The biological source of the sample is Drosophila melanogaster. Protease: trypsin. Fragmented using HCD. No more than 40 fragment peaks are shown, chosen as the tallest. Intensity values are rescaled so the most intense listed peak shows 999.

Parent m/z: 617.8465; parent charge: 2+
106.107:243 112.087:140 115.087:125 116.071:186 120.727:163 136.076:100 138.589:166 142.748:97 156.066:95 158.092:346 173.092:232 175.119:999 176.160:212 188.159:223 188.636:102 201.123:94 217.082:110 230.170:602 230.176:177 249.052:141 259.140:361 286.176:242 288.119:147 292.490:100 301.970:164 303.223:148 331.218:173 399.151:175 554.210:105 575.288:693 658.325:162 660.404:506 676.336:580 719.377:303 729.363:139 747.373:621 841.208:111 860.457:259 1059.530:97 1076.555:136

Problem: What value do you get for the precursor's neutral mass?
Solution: Result 1233.678 Da; calc: (m/z − 1.00728) × 2.

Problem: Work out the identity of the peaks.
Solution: 112.087 R-NH3 immonium | 158.092 y1-NH3 | 173.092 int(TA) | 175.119 y1 | 201.123 int(VT) | 217.082 int(DT) | 230.170 cleaved tag | 259.140 y2-NH3 | 286.176 int(TAL) | 288.119 int(DTA) | 303.223 a1 | 331.218 b1 | 575.288 b3 | 658.325 b4-H2O | 660.404 y6 | 676.336 b4 | 719.377 a5 | 729.363 b5-H2O | 747.373 b5 | 860.457 b6

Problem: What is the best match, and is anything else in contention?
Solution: [TMT6plex]-TEDTALVTR (prob. 0.99)

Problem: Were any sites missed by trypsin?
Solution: None were missed.

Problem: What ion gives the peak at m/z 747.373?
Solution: m/z 747.373 is identified as b5, representing the first 5 residues (TEDTA), charge 1+.

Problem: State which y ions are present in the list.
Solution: y1 and y6.

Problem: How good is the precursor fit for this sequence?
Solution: Theory gives m/z 617.8457; the error is then +1.4 ppm.